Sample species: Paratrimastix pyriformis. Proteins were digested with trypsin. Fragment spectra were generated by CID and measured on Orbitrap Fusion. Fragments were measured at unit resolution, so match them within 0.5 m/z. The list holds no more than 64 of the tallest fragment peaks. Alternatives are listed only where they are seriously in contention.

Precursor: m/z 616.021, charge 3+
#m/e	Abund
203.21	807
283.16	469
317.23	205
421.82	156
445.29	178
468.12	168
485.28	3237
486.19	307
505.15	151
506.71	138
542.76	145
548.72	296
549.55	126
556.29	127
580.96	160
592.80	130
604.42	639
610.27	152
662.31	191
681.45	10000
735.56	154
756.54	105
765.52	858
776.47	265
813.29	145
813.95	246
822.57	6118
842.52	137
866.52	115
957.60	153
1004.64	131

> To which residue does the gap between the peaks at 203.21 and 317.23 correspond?
The residue matching the gap of 114.02 is asparagine (N), residue mass 114.04.

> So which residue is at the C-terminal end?
The residue is serine (S).

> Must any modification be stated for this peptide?
Yes, it carries a TMT 6/10/11-plex tag on the N-terminus and a TMT 6/10/11-plex tag on K8.

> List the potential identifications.
[+229.1629]-YGVINLDK[+229.1629]PANPS
Estimated probability: 99%

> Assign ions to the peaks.
y2 = 203.21 | y3 = 317.23 | y5 = 485.28 | y6 = 842.52 | y7 = 957.60 | b5 = 776.47 | b7 = 1004.64 | b8++ = 681.45 | b10++ = 765.52 | b11++ = 822.57 | y5 13C = 486.19

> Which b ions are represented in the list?
b5, b7, b8, b10 and b11.

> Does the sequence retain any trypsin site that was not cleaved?
None were missed.